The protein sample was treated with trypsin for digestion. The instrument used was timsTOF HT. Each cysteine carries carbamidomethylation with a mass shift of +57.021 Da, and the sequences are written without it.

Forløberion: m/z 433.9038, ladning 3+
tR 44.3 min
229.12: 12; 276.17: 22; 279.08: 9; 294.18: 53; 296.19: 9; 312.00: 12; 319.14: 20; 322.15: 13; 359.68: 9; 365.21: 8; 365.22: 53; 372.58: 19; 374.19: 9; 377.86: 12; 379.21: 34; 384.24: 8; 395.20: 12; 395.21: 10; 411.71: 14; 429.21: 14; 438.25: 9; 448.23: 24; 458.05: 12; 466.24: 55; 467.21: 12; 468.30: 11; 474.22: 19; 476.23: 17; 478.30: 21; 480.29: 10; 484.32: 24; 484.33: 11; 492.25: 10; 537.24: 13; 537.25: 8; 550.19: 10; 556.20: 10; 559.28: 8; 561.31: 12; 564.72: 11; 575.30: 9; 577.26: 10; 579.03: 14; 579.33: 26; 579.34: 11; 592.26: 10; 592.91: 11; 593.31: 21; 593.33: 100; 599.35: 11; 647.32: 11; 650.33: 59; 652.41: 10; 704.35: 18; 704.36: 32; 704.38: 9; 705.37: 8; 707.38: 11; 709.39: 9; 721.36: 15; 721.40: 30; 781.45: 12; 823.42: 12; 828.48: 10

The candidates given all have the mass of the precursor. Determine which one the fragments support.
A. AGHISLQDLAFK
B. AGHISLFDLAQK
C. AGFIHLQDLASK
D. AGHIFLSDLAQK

A, AGHISLQDLAFK. For the b and y ions, the match counts are 10 for A, 4 for B, 0 for C and 1 for D.

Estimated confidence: almost certain, 99%
Peak assignments: y5 593.33, b5 466.24, y2 294.18, y3 365.22, b4 379.21, y6-NH3 704.36, y6 721.40, b6 579.33, b5-H2O 448.23, y4 478.30, b8++ 411.71, internal DL 229.12, b6-H2O 561.31, b7 707.38, internal GHIS 395.21, a5 438.25